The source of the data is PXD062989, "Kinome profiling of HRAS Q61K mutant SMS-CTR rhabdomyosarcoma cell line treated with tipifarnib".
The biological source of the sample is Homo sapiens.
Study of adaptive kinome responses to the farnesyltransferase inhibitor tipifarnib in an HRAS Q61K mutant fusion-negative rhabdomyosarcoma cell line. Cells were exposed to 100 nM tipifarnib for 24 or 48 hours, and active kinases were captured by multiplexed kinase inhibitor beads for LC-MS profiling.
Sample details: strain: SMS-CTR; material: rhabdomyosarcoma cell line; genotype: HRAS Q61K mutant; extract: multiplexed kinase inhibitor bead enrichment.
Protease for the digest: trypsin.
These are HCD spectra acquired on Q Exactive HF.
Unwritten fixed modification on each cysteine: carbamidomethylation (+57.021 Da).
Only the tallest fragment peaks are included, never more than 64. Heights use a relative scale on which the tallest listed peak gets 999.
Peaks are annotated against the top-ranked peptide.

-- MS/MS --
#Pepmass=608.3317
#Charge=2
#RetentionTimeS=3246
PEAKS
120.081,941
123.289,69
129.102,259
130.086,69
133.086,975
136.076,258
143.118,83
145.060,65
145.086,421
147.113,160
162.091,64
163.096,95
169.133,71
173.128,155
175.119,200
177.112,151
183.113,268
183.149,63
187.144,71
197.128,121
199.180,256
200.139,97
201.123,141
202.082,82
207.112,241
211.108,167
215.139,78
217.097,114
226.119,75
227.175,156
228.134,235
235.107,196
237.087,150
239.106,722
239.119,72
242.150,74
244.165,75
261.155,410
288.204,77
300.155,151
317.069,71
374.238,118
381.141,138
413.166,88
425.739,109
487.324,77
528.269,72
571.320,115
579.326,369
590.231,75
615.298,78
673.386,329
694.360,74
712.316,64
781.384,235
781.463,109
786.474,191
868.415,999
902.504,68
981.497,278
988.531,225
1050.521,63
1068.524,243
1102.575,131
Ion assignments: 147.11 is y1+ +K, 261.16 is y2+ +N, 374.24 is y3+ +I, 487.32 is y4+ +L, 673.39 is y6+ +GE, 786.47 is y7+ +L, 988.53 is y9+ +SD, 1102.58 is y10+ +N, 228.13 is b2+ +LN, 129.10 is y1-H2O+, 130.09 is y1-NH3+, 211.11 is b2-NH3+, 413.17 is b4-NH3+, 712.32 is b7-NH3+, 200.14 is a2+
Possible sequences:
#1 LNSDLGELINK (near certain)
Modifications: none
Molecular formula: C52H90N14O19
Precursor mass error: -1.5 ppm
Matched intensity: 21%
Bond coverage: 8 of 10
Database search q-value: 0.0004
Species: Homo sapiens
Termini: one end was not made by the enzyme
Order taken from the database: S3-D4, G6-E7